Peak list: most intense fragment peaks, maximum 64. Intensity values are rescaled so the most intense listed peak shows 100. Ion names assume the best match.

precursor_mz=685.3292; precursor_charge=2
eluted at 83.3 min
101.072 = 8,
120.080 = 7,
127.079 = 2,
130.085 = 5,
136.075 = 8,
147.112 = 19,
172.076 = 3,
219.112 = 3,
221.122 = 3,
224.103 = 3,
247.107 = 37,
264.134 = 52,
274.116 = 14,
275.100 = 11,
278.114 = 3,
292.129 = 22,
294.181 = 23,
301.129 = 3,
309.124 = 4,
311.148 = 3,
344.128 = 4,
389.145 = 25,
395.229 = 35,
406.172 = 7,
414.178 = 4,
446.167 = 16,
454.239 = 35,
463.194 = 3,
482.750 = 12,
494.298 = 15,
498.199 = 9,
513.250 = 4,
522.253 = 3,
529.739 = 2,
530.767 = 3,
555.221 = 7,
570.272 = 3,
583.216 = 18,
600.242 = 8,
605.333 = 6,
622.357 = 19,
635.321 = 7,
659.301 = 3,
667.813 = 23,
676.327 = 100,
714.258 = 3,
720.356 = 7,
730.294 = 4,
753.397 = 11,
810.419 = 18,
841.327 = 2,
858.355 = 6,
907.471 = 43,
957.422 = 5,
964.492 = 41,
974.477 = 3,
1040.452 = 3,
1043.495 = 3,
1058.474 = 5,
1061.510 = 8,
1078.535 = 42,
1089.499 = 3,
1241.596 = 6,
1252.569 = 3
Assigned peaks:
ion	m/z
a1	101.072
imm F	120.080
y1-NH3	130.085
imm Y	136.075
y1	147.112
a2	264.134
b2-H2O	274.116
b2-NH3	275.100
internal YN	278.114
b2	292.129
y2	294.181
b3-NH3	389.145
y3	395.229
b3	406.172
internal PGMQ	414.178
b4-NH3	446.167
y8^2	454.239
b4	463.194
y9^2	482.750
y4	494.298
internal PGMQV	513.250
y10-H2O^2	530.767
b6-NH3	600.242
y5-NH3	605.333
y5	622.357
precursor-H2O^2	676.327
b7-H2O	730.294
y6	753.397
y7	810.419
b8-H2O	858.355
y8	907.471
b9-H2O	957.422
y9	964.492
b10-H2O	1058.474
y10-NH3	1061.510
y10	1078.535
y11	1241.596
Peptide matches:
1) QYNGPGMQVTFK, near certain
Theoretical neutral mass: 1368.6496 Da
Share of listed intensity explained: 80%
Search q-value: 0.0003
Species: Heligmosomoides polygyrus
Measured neutral mass: 1368.644 Da
Order not fixed by the main ion series: none

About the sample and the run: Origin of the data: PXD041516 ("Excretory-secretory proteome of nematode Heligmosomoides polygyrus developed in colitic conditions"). This sample is of Heligmosomoides polygyrus bakeri origin. Sample conditions: material: excretory-secretory products; time: L4 stage (6 days post infection). The sample was digested using trypsin. Instrument for these spectra: LTQ Orbitrap Elite.